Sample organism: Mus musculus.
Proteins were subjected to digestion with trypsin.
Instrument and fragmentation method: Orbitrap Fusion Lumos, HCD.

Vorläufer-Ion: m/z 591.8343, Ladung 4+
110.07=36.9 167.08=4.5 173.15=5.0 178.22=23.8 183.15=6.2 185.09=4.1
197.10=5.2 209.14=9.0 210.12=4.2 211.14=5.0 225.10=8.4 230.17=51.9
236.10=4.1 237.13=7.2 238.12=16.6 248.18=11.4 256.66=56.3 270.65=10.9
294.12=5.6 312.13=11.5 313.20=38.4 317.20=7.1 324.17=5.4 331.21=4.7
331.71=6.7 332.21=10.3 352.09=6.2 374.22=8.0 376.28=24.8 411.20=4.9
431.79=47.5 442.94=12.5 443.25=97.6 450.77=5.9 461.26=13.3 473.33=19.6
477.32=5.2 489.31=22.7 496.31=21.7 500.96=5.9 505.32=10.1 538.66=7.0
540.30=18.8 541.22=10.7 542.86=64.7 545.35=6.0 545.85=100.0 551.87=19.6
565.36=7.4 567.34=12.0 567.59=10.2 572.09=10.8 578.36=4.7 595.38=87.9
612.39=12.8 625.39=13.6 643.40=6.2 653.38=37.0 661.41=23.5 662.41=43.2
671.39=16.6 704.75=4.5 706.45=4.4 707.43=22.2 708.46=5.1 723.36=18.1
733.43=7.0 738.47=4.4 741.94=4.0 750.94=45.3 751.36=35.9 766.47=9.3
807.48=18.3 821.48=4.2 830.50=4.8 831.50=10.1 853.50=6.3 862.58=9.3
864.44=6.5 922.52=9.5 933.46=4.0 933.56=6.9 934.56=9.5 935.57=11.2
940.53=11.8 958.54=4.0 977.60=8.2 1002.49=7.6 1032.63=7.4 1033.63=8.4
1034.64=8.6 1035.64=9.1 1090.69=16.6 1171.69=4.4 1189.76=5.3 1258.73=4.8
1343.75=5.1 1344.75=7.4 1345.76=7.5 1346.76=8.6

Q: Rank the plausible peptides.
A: [+229.1629]-SGS[+79.9663]PLLSSHVLDK[+229.1629]EK[+229.1629]
Assignment confidence: confident, 99%

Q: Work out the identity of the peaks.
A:
ion	m/z
y_1 +K[+229.1629]	376.28
y_2 +E	505.32
y_3 +K[+229.1629]	862.58
y_3++	431.79
y_4 +D	977.60
y_4++	489.31
y_5 +L	1090.69
y_5++	545.85
y_6 +V	1189.76
y_6++	595.38
y_7+++ +H	442.94
y_8++ +S	707.43
y_9++ +S	750.94
y_9+++	500.96
y_10++ +L	807.48
y_10+++	538.66
b_1 +[+229.1629]-S	317.20
b_2 +G	374.22
b_3 +S[+79.9663]	541.22
b_5 +PL	751.36
b_6 +L	864.44
y_9-H2O++	741.94
b_3-H3PO4	443.25
b_4-H3PO4	540.30
b_5-H3PO4	653.38
b_6-H3PO4	766.47
b_7-H3PO4	853.50
b_7-H2O	933.46
b_8-H3PO4	940.53
a_5	723.36
parent-H3PO4++++	567.34
int PL-CO	183.15
int SH-CO	197.10
int HV-CO	209.14
int PL	211.14
int SH	225.10
int HV	237.13
int SSH-H2O	294.12
int SSH	312.13
int SHV	324.17
int SSHV	411.20
immonium H	110.07
tag ion	230.17
parent-H3PO4++++ M+1	567.59

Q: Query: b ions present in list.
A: b1, b2, b3, b5 and b6.